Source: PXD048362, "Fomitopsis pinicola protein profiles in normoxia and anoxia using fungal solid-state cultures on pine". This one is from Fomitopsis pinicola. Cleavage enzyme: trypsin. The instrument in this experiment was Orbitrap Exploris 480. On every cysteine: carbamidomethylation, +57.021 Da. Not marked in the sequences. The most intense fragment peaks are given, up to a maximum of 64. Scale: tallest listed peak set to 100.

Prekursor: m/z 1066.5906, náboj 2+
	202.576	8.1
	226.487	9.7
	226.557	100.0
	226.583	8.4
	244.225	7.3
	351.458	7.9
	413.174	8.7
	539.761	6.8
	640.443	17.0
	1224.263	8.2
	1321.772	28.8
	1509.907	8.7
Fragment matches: 640.443 is y6; 1321.772 is y13
Candidate: LVPNNSWPSAPTDIPIIGLK
Est. probability: 0.60
Close rivals: something unlisted (0.40)
Neutral mass: 2131.167 Da